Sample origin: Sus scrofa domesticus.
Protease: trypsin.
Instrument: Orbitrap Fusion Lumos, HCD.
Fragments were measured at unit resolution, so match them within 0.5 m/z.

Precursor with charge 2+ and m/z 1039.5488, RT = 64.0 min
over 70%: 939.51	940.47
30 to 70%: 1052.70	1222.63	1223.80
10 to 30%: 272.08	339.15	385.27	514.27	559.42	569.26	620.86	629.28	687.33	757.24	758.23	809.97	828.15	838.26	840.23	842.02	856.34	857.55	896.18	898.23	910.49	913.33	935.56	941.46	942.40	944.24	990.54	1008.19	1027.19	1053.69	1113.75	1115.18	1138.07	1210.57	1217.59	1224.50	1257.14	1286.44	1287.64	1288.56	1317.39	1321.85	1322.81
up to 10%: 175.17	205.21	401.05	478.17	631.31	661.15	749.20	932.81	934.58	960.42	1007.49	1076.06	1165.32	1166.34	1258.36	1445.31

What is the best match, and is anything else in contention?
(pyro)-QSSVEDQVGLLPQQLQAVR 0.99

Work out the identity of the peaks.
y_8 = 939.51 | y_11 = 1222.63 | y_9 = 1052.70 | b_8 = 856.34 | b_9 = 913.33 | y_9 M+1 = 1053.69 | b_4 = 385.27 | b_7 = 757.24 | b_6 = 629.28 | b_5 = 514.27 | y_5-17 = 569.26 | y_12 = 1321.85 | b_7 M+1 = 758.23 | y_12 M+1 = 1322.81 | b_8-18 = 838.26 | y_1 = 175.17

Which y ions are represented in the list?
y1, y8, y9, y11 and y12.